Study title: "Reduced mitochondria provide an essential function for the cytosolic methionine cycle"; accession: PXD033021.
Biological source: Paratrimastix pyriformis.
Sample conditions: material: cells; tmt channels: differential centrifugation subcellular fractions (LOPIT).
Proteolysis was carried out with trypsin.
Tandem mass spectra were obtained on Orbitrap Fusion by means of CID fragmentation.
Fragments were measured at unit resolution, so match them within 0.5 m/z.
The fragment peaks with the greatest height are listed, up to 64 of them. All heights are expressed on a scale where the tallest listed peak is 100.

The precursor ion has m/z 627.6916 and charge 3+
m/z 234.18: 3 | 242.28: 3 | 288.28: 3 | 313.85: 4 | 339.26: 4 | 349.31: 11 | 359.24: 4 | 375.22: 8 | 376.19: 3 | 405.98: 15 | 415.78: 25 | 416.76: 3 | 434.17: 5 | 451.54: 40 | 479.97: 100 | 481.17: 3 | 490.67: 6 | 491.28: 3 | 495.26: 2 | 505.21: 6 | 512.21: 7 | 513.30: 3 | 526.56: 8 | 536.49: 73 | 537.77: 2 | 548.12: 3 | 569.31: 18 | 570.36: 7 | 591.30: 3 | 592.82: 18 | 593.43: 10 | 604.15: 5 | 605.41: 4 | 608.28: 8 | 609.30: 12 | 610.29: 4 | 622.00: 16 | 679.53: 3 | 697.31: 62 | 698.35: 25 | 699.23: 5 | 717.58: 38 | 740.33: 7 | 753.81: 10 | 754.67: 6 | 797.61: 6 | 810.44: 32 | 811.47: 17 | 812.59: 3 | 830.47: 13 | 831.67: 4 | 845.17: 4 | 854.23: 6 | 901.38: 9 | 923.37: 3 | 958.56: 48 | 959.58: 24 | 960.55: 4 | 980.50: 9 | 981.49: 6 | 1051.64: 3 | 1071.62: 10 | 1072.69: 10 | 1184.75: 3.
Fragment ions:
y2 288.28
y7^2+ 349.31
y3 375.22
y3 isotope 376.19
y8^2+ 405.98
b5^2+ 415.78
b6^2+ 451.54
b7^2+ 479.97
y4-17 495.26
b2 505.21
y4 512.21
y4 isotope 513.30
b8^2+ 536.49
y5 569.31
y5 isotope 570.36
b9^2+ 592.82
b3 604.15
y6-18 608.28
y6-17 609.30
y6-17 isotope 610.29
parent-18^3+ 622.00
y7 697.31
y7 isotope 698.35
b13^2+ 753.81
b14^2+ 797.61
y8 810.44
y8 isotope 811.47
b5 830.47
b5 isotope 831.67
b6 901.38
b7 958.56
b7 isotope 959.58
y10 980.50
y10 isotope 981.49
y11 1051.64
b8 1071.62
b9 1184.75
Ranked matches:
1. [TMT6plex]-C[Carbamidomethyl]DVLLAGLLAGGHSIR (prob. 0.99)
Share of listed intensity explained: 81%
Bonds covered: 11 of 15
Organism: Paratrimastix pyriformis
Order not shown by the fragments: C1-D2, A10-G11, I15-R16